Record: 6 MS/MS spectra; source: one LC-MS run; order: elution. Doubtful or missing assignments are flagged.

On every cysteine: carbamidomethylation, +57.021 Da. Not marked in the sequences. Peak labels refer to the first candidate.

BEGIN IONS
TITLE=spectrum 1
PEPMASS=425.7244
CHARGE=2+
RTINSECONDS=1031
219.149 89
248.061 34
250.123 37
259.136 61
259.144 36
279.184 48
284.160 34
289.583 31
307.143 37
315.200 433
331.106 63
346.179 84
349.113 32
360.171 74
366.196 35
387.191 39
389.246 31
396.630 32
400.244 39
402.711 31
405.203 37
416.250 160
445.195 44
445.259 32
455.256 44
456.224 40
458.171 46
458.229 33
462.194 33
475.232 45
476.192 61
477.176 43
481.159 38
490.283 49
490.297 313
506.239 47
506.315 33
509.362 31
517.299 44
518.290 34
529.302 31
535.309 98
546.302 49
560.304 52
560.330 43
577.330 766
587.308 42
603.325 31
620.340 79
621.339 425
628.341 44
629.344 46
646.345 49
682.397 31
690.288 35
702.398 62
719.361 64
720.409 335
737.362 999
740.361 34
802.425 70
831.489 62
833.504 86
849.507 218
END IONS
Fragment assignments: 389.246 = y3, 490.297 = y4, 577.330 = y5, 737.362 = y6, 462.194 = b4, 259.144 = y2-NH3, 560.304 = y5-NH3, 719.361 = y6-H2O
Top hit: ICSTITR
Chance of being right: 0.45
Alternatives: ICSTLTR (prob. 0.45)

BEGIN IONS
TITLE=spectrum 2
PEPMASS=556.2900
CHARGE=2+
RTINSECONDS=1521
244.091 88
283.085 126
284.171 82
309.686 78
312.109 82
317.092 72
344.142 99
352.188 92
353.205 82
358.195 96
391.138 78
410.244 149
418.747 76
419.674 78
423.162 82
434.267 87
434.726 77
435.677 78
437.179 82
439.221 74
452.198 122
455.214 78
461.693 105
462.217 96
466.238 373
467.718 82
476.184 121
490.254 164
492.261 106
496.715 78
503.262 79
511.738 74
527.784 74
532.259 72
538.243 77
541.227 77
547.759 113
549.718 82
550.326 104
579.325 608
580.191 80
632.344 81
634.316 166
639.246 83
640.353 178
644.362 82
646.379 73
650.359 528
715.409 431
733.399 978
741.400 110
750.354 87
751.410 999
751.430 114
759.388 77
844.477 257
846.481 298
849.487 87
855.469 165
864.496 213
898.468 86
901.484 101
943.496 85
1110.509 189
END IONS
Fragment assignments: 462.217 = y4, 466.238 = b5, 579.325 = b6, 650.359 = b7, 751.410 = b8, 864.496 = b9, 344.142 = y3-NH3, 632.344 = b7-H2O, 733.399 = b8-H2O, 846.481 = b9-H2O
Top hit: TVHGALATLND
Chance of being right: 0.99
Alternatives: -

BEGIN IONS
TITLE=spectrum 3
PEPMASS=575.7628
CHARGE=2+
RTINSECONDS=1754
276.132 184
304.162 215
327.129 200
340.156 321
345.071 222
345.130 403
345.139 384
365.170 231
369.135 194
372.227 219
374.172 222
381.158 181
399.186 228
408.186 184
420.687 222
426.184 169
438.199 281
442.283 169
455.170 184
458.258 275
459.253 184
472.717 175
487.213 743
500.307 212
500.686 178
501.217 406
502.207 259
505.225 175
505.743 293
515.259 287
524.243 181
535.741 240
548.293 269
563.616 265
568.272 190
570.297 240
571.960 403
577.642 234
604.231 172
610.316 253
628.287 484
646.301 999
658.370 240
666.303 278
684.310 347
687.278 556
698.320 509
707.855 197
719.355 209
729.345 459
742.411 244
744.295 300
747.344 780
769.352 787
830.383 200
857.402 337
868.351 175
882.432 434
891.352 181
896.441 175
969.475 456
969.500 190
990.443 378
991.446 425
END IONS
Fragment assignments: 505.225 = y5, 304.162 = b3, 515.259 = b6, 646.301 = b7, 747.344 = b8, 990.443 = b10, 487.213 = y5-H2O, 628.287 = b7-H2O, 729.345 = b8-H2O, 857.402 = b9-H2O, 719.355 = a8, 327.129 = internal-TQD-H2O, 345.139 = internal-TQD, 991.446 = b10 13C
Top hit: VFGPGGMTQDAA
Chance of being right: 0.75
Alternatives: something unlisted (prob. 0.25)

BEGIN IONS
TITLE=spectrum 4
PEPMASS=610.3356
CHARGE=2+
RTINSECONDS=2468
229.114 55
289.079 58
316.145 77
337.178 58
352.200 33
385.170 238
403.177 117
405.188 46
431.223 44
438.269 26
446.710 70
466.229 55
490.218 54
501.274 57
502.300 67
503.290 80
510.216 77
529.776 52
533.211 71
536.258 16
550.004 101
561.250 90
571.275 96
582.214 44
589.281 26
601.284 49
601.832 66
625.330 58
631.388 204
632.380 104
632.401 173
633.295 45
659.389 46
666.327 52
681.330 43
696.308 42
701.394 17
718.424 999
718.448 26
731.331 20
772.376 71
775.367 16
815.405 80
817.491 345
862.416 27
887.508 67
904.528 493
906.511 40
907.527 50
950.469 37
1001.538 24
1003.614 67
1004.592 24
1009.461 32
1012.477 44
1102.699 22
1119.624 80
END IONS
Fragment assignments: 631.388 = y5, 718.424 = y6, 817.491 = y7, 904.528 = y8, 502.300 = y9^2, 316.145 = b3, 403.177 = b4, 589.281 = b6, 701.394 = y6-NH3, 887.508 = y8-NH3, 385.170 = b4-H2O, 571.275 = b6-H2O, 815.405 = b8-H2O, 601.832 = p-NH3^2
Top hit: TDVSVSPFVLR
Chance of being right: 0.99
Alternatives: -

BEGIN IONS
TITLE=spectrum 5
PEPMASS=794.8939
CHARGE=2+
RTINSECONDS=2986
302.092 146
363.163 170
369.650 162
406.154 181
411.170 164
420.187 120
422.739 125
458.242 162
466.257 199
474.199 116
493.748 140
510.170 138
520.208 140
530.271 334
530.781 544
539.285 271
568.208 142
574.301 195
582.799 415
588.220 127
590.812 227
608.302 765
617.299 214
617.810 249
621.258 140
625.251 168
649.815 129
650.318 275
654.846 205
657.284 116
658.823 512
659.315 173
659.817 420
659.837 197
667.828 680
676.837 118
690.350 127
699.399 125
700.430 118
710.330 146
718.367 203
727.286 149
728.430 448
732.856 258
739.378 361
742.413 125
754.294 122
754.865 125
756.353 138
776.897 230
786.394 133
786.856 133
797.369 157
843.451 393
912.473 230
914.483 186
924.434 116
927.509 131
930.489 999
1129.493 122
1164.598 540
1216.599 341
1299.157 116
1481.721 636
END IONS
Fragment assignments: 659.315 = y6, 728.430 = b7, 843.451 = b8, 930.489 = b9, 539.285 = b10^2, 1164.598 = b11, 582.799 = b11^2, 676.837 = b13^2, 912.473 = b9-H2O, 530.271 = b10-H2O^2, 617.299 = b12-H2O^2, 617.810 = b12-NH3^2, 667.828 = b13-H2O^2, 1481.721 = b14-H2O, 786.394 = p-NH3^2
Top hit: NTLKSALDSFSSTFA
Chance of being right: 0.75
Alternatives: something unlisted (prob. 0.25)

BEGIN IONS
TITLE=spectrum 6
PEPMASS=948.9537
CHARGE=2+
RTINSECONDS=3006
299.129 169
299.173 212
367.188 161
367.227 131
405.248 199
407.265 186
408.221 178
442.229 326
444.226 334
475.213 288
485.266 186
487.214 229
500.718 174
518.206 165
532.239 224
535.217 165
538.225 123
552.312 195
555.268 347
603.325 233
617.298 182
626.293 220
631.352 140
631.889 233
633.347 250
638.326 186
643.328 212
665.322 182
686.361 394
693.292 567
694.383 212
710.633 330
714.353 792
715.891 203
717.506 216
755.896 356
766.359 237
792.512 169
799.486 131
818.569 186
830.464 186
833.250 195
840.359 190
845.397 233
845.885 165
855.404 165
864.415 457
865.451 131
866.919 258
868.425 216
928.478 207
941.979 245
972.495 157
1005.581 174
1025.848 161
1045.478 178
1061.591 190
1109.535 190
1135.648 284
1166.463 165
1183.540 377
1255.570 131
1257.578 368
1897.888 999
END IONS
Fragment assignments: 535.217 = y4, 693.292 = y6, 840.359 = y7, 1183.540 = y10, 299.173 = b3, 643.328 = b6, 714.353 = b7, 855.404 = y15-NH3^2, 626.293 = b6-NH3, 866.919 = b16-NH3^2
Top hit: VAQACLAPFVFASHSYE
Chance of being right: 0.80
Alternatives: something unlisted (prob. 0.20)

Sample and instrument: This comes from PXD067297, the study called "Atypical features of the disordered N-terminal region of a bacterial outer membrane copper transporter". The specimen is from Caulobacter vibrioides NA1000. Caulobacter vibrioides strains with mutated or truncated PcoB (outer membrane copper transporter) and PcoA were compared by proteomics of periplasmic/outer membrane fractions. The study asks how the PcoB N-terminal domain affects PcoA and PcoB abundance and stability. The sample: strain: NA1000; medium: PYE. Protein cleavage by trypsin. The mass spectrometer used for acquisition was timsTOF Pro.